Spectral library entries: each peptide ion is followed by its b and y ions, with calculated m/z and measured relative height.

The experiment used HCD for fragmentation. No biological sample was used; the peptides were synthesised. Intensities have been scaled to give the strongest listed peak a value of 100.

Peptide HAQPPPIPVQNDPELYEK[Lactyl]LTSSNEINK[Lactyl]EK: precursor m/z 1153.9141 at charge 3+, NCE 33
(337.162,57%) = b3+, (476.271,49%) = y3+, (590.314,100%) = y4+, (590.317,100%) = b11++, (741.404,84%) = b7+, (1033.516,33%) = y8+
(1120.548,61%) = y9+, (1221.596,74%) = y10+, (1294.654,46%) = b12+, (1334.680,34%) = y11+

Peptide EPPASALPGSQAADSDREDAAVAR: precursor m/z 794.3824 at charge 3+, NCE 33
(175.119,12%) = y1+, (227.103,6%) = b2+, (246.156,1%) = y2+, (324.155,2%) = b3+, (487.299,12%) = y5+, (545.268,8%) = y10++
(553.262,2%) = b6+, (602.326,2%) = y6+, (666.346,2%) = b7+, (781.364,4%) = y15++, (809.874,5%) = y16++, (858.401,100%) = y17++
(887.469,5%) = y8+, (914.943,17%) = y18++, (950.461,19%) = y19++, (993.977,17%) = y20++, (1029.496,11%) = y21++, (1078.022,28%) = y22++
(1089.528,4%) = y10+

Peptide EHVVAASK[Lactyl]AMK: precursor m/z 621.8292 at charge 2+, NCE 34
(147.113,9%) = y1+, (267.109,100%) = b2+, (278.153,8%) = y2+, (349.190,12%) = y3+, (366.177,60%) = b3+, (439.244,1%) = y8++
(465.246,7%) = b4+, (483.256,4%) = b9++, (536.283,4%) = b5+, (549.307,8%) = y4+, (557.308,8%) = y10++, (607.320,4%) = b6+
(636.339,14%) = y5+, (694.352,2%) = b7+, (707.376,24%) = y6+, (778.413,54%) = y7+, (877.481,83%) = y8+, (894.468,2%) = b8+
(965.505,4%) = b9+, (976.550,58%) = y9+, (1096.546,1%) = b10+, (1113.609,1%) = y10+

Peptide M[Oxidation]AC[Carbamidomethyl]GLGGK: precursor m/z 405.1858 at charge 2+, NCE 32
(147.113,44%) = y1+, (204.134,33%) = y2+, (216.134,4%) = y5++, (219.080,29%) = b2+, (261.156,100%) = y3+, (374.240,22%) = y4+
(431.261,79%) = y5+, (436.132,13%) = b4+, (606.237,3%) = b6+, (663.259,1%) = b7+

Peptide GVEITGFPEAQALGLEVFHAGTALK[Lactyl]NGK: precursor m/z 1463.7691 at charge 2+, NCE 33
(147.113,11%) = y1+, (157.097,88%) = b2+, (204.134,15%) = y2+, (286.140,100%) = b3+, (318.177,50%) = y3+, (500.271,15%) = b5+
(518.293,45%) = y4+, (557.293,19%) = b6+, (631.377,23%) = y5+, (702.414,32%) = y6+, (704.361,16%) = b7+, (803.462,14%) = y7+
(860.484,44%) = y8+, (931.521,34%) = y9+, (1068.580,54%) = y10+, (1215.648,26%) = y11+, (1314.716,21%) = y12+, (1443.759,15%) = y13+
(1613.865,21%) = y15+

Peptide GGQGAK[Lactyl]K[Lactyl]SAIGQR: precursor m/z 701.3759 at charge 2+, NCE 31
(115.050,21%) = b2+, (175.119,39%) = y1+, (243.109,23%) = b3+, (300.130,18%) = b4+, (303.178,7%) = y2+, (360.199,86%) = y3+
(371.167,14%) = b5+, (386.203,3%) = b7++, (465.238,3%) = b9++, (473.283,28%) = y4+, (516.296,11%) = y8++, (544.320,33%) = y5+
(550.291,1%) = b11++, (551.814,1%) = y9++, (571.283,12%) = b6+, (580.325,2%) = y10++, (614.320,5%) = b12++, (631.352,100%) = y6+
(644.354,4%) = y11++, (672.865,1%) = y12++, (771.400,6%) = b7+, (831.468,81%) = y7+, (858.432,1%) = b8+, (929.469,5%) = b9+
(1031.584,51%) = y8+, (1042.553,2%) = b10+, (1099.574,1%) = b11+, (1102.621,13%) = y9+, (1159.643,48%) = y10+, (1227.633,1%) = b12+
(1287.702,1%) = y11+

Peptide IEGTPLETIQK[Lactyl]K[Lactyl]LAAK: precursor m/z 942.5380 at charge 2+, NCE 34
(147.113,37%) = y1+, (218.150,32%) = y2+, (243.134,100%) = b2+, (289.187,35%) = y3+, (300.155,44%) = b3+, (401.203,19%) = b4+
(402.271,35%) = y4+, (498.256,9%) = b5+, (602.387,38%) = y5+, (742.440,28%) = y12++, (802.503,41%) = y6+, (930.562,50%) = y7+
(1043.646,33%) = y8+, (1144.694,63%) = y9+, (1273.736,56%) = y10+, (1386.820,17%) = y11+, (1483.873,72%) = y12+, (1641.942,9%) = y14+

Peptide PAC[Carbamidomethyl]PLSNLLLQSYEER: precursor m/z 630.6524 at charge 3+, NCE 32
(169.097,17%) = b2+, (175.119,46%) = y1+, (217.106,1%) = y3++, (298.637,2%) = y4++, (304.162,15%) = y2+, (329.128,36%) = b3+
(433.204,17%) = y3+, (539.265,21%) = b5+, (596.267,27%) = y4+, (626.297,9%) = b6+, (683.299,49%) = y5+, (740.340,48%) = b7+
(811.358,100%) = y6+, (853.424,27%) = b8+, (924.442,49%) = y7+, (966.508,6%) = b9+, (1037.526,8%) = y8+, (1457.746,1%) = b13+

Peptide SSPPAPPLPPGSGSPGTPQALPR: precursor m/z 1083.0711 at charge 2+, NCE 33
(175.119,6%) = y1+, (272.172,6%) = y2+, (369.177,5%) = b4+, (440.214,3%) = b5+, (537.267,2%) = b6+, (634.320,1%) = b7+
(661.347,4%) = y14++, (681.404,6%) = y6+, (709.873,44%) = y15++, (747.404,7%) = b8+, (766.415,2%) = y16++, (814.941,1%) = y17++
(863.468,100%) = y18++, (936.526,8%) = y9+, (996.039,54%) = y21++, (1080.580,3%) = y11+, (1224.633,5%) = y13+, (1321.686,11%) = y14+
(1418.739,67%) = y15+, (1531.823,4%) = y16+, (1628.875,9%) = y17+, (1725.928,19%) = y18+, (1796.965,2%) = y19+, (1894.018,2%) = y20+